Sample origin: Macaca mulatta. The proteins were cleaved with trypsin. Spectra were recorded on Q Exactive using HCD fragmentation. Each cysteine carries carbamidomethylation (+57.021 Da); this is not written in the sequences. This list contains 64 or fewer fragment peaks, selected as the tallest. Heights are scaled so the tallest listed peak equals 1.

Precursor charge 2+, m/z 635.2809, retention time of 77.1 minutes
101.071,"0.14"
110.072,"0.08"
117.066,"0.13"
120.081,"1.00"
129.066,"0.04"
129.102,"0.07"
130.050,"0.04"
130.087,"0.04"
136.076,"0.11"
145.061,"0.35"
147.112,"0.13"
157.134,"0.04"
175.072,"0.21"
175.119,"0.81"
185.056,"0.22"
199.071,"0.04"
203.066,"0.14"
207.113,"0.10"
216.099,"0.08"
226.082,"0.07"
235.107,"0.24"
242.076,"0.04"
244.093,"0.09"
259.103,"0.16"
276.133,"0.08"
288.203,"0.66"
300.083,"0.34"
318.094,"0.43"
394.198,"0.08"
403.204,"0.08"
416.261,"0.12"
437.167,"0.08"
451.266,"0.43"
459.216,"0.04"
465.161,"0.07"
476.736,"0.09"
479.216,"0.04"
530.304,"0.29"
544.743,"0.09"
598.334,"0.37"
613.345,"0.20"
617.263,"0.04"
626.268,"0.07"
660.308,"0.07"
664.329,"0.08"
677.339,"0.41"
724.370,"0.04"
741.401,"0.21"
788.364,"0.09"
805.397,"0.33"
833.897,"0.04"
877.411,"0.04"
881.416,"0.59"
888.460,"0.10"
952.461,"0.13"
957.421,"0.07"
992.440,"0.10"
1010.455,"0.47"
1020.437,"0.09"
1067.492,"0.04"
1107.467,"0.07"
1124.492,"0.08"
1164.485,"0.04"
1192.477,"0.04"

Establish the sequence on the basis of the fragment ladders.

Precursor m/z 635.2809, charge 2+, neutral mass 1268.547 Da.

y ions read from the C-terminal end; the starting point is water plus a proton (19.018):
y1 175.119: +156.101 = R
y2 288.203: +113.084 = L/I
y3 416.261: +128.058 = Q
y4 530.304: +114.043 = N
y5 677.339: +147.035 = M(+15.99)
y6 805.397: +128.058 = Q
y7 952.461: +147.064 = F
y8 1067.492: +115.031 = D
The gap from the last y ion to the whole peptide (MH+) is 202.06, which corresponds to a gap that fits A + M, or D + S (order open)

The b series goes from the N-terminus, and its starting value is a proton (1.007):
b2 203.066: +202.059 = a gap that fits A + M, or D + S (order open)
b3 318.094: +115.028 = D
b4 465.161: +147.067 = F

From these steps alone: {202.059}DFQM(+15.99)NQLR. I and L are not distinguished.

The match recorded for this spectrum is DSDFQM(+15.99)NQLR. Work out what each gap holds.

202.059 Da is DS, whose residues add up to 202.059.
The peptide's calculated mass is 1268.546 Da.

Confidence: 0.99
Fragment matches: 120.081 (Imm-F); 175.119 (y1); 288.203 (y2); 318.094 (b3); 677.339 (y5); 300.083 (b3-H2O); 805.397 (y6); 530.304 (y4); 185.056 (b2-H2O); 741.401 (y6-CH4SO); 175.072 (a2); 613.345 (y5-CH4SO); 101.071 (Imm-Q); 203.066 (b2); 952.461 (y7); 416.261 (y3); 788.364 (y6-NH3); 476.736 (y7++); 403.204 (y6++); 276.133 (FQ internal); 437.167 (a4); 626.268 (prec-H2O++); 465.161 (b4); 660.308 (y5-NH3); 1067.492 (y8)